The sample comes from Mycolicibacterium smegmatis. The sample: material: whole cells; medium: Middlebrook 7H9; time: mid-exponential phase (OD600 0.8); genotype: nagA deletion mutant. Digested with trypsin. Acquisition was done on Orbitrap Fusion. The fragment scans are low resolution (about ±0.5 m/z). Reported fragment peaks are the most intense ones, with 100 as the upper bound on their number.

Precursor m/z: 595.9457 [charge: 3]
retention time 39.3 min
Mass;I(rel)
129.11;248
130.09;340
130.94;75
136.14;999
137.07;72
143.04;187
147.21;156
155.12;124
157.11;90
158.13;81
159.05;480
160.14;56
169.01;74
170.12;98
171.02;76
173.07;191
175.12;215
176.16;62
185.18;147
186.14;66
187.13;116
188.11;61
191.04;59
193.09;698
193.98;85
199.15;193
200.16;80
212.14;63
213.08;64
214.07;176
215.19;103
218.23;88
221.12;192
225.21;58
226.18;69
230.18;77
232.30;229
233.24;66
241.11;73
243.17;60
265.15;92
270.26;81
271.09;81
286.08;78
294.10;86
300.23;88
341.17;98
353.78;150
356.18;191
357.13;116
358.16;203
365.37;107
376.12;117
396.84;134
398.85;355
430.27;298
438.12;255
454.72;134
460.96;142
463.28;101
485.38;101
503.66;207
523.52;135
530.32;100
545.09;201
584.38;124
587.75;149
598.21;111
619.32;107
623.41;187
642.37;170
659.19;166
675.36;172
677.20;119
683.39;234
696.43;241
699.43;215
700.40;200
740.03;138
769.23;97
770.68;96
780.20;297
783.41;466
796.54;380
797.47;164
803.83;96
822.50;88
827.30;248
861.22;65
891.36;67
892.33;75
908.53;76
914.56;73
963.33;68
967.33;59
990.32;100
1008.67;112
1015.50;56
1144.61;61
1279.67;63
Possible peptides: {"GSVAHDEMYPGPDGVVR": "99%"}
Mods: none; Chemical formula: C76H116N22O26S; Explained intensity: 24%; Cleavages seen: 8 of 16; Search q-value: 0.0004; Protein match: Chorismate synthase (aroC, A0QWQ9); Protein positions: 273-289; Protein's organism: Mycolicibacterium smegmatis; Residues the ladder does not order: G1-E7, P12-D13
Annotated peaks:
y(1) 175.12
y(3)²⁺ 187.13
y(4) 430.27
y(6) 642.37
y(7) 699.43
y(8) 796.54
y(8)²⁺ 398.85
b(7) 696.43
b(8) 827.30
b(9) 990.32
b(11) 1144.61
y(1)-H2O 157.11
b(3)-H2O 226.18
Y immonium 136.14
y(8) isotope 797.47